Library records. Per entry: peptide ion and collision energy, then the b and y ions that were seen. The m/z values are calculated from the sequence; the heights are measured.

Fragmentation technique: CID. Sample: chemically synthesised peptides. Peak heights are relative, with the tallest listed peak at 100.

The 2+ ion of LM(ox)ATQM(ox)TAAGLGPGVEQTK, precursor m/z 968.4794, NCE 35
376.219 3 y3
433.212 1 b4
505.262 12 y4
561.270 2 b5
604.330 2 y5
661.352 2 y6
708.305 3 b6
752.377 2 y15++
758.404 36 y7
802.901 1 y16++
809.353 3 b7
815.426 100 y8
838.420 5 y17++
880.390 8 b8
911.937 1 y18++
928.510 14 y9
951.427 21 b9
985.531 50 y10
1008.449 5 b10
1056.568 35 y11
1121.533 32 b11
1127.605 15 y12
1178.554 11 b12
1228.653 15 y13
1332.629 1 b14
1375.689 11 y14
1431.697 10 b15
1503.747 5 y15
1560.740 4 b16
1604.795 4 y16
1675.832 5 y17
1688.798 2 b17
1789.846 2 b18

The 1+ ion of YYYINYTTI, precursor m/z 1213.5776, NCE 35
490.197 20 b3
497.261 3 y4
603.281 10 b4
611.304 16 y5
717.324 32 b5
724.388 12 y6
880.388 100 b6
887.451 14 y7
981.435 63 b7
1082.483 79 b8

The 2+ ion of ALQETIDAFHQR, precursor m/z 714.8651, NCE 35
303.178 20 y2
313.187 7 b3
387.188 2 y6++
440.236 42 y3
442.230 8 b4
443.730 2 y7++
494.254 3 y8++
543.277 11 b5
558.775 5 y9++
563.780 2 b10++
587.305 46 y4
622.805 44 y10++
656.361 6 b6
658.342 77 y5
679.347 10 y11++
771.388 11 b7
773.369 100 y6
842.425 6 b8
886.453 56 y7
987.501 61 y8
989.494 8 b9
1116.543 39 y9
1126.553 19 b10
1244.602 7 y10
1254.611 8 b11

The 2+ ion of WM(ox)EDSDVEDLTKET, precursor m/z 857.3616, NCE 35
249.108 1 y2
334.122 12 b2
377.203 14 y3
418.206 2 y7++
463.165 6 b3
478.251 17 y4
525.253 1 y9++
568.770 3 y10++
578.192 11 b4
591.335 16 y5
626.283 1 y11++
665.224 4 b5
690.804 4 y12++
706.362 33 y6
733.311 9 b12++
764.322 9 y13++
780.250 20 b6
797.833 100 b13++
835.404 52 y7
879.319 11 b7
934.473 19 y8
1008.362 16 b8
1049.500 11 y9
1123.388 19 b9
1136.532 23 y10
1236.473 20 b10
1251.559 19 y11
1337.520 20 b11
1380.601 45 y12
1465.615 12 b12
1527.637 3 y13